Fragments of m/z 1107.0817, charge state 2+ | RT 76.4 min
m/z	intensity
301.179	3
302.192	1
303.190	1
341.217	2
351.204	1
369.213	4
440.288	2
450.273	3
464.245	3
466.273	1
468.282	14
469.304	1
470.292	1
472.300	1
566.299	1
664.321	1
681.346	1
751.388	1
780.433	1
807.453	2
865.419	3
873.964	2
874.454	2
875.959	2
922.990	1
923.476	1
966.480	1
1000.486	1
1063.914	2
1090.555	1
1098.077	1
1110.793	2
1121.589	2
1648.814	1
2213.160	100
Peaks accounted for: y4 at 464.245, y6 at 751.388, y7 at 865.419, y8 at 966.480, y14 at 1648.814, y16 2+ at 922.990, b4 at 369.213, b5 at 468.282, b8 at 807.453, b4-H2O at 351.204, b5-H2O at 450.273, a4 at 341.217, a5 at 440.288, prec-H2O 2+ at 1098.077, prec at 2213.160
Candidate: APTVVPLENNIVTNWTYPGK
Conf.: 90%
Elemental formula: C102H157N25O30
Calculated mass: 2212.1528 Da
Mass error: -1.8 ppm
Explained intensity: 82%
Neutral mass: 2212.149 Da
Order not shown by the fragments: A1-V4, L7-E8, N9-V12, W15-T16, Y17-K20

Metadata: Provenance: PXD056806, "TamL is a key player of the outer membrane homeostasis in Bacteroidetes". Sample source (organism): Flavobacterium johnsoniae. Proteolysis: trypsin. Acquisition was done on timsTOF Pro.